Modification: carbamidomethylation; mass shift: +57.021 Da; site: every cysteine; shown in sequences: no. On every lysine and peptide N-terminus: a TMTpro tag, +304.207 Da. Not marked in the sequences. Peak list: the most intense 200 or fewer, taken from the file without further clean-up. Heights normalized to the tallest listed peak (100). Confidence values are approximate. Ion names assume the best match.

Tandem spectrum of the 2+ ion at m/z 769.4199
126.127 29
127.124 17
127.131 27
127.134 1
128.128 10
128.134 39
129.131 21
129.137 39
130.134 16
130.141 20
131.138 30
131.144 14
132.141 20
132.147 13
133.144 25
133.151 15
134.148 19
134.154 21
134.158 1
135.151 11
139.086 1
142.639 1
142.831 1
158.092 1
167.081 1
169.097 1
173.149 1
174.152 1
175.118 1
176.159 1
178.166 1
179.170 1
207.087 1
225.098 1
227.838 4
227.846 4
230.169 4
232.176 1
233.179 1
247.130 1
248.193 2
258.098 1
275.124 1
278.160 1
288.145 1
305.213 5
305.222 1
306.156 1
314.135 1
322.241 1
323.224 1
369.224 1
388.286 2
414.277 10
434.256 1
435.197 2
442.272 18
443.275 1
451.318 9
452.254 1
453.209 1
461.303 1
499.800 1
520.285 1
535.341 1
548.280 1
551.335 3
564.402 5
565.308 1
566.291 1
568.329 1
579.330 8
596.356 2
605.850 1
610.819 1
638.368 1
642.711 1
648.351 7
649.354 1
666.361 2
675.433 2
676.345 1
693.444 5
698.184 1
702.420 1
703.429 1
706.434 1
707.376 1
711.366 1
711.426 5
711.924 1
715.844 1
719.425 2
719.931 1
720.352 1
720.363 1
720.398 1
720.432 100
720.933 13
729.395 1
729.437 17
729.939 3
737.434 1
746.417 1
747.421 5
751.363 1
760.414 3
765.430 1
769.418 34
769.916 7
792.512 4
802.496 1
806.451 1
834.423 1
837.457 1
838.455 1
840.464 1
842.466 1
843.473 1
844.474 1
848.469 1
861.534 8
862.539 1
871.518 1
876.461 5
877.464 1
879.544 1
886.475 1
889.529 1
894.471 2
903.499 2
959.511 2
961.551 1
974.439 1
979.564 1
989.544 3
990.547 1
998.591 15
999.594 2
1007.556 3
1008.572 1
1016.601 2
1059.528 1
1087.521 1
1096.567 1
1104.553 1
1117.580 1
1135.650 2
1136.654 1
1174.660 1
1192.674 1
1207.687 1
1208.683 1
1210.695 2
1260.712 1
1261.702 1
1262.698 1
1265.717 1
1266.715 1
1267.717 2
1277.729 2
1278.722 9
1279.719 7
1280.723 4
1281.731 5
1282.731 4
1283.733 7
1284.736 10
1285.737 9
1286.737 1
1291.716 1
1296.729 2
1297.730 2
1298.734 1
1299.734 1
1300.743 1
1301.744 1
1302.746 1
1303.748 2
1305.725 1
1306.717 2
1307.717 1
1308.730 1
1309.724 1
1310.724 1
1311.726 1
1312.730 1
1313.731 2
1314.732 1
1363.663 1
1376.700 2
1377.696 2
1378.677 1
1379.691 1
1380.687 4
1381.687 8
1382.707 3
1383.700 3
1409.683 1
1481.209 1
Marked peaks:
- 451.318: y1
- 564.402: y2
- 693.444: y3
- 792.512: y4
- 959.511: y5
- 1096.567: y6
- 442.272: b1
- 579.330: b2
- 974.439: b5
- 1087.521: b6
- 675.433: y3-H2O
- 861.534: y5-H3PO4
- 998.591: y6-H3PO4
- 499.800: y6-H3PO4 2+
- 648.351: b3-H3PO4
- 747.421: b4-H3PO4
- 876.461: b5-H3PO4
- 989.544: b6-H3PO4
- 414.277: a1
- 551.335: a2
- 1059.528: a6
- 720.432: prec-H3PO4 2+
- 760.414: prec-H2O 2+
- 769.418: prec 2+
- 305.213: intact tag
- 126.127: reporter
- 127.124: reporter
- 127.131: reporter
- 127.134: reporter
- 128.128: reporter
- 128.134: reporter
- 129.131: reporter
- 129.137: reporter
- 130.134: reporter
- 130.141: reporter
- 131.138: reporter
- 131.144: reporter
- 132.141: reporter
- 132.147: reporter
- 133.144: reporter
- 133.151: reporter
- 134.148: reporter
- 134.154: reporter
- 134.158: reporter
- 135.151: reporter
- 443.275: b1 isotope
- 649.354: b3-H3PO4 isotope
- 720.933: prec-H3PO4 2+ isotope
- 769.916: prec 2+ isotope
- 862.539: y5-H3PO4 isotope
- 877.464: b5-H3PO4 isotope
- 990.547: b6-H3PO4 isotope
- 999.594: y6-H3PO4 isotope
First choice: HHS[Phospho]VEIK [99%]
Elemental formula: C53[13C]14H111N14[15N]4O20P
Theoretical neutral mass: 1536.8311 Da
Precursor error: -3.8 ppm
Intensity explained: 74%
Bonds covered: 6 of 6
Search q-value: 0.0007
Source protein: Scaffold attachment factor B2 (SAFB2, Q14151)
Precursor neutral mass: 1536.825 Da
Order not fixed by the main ion series: none

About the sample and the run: The specimen is from Homo sapiens. Experimental condition: method: TMTpro 18-plex, Orbitrap HCD MS2. Protease: trypsin. Fragmented by HCD.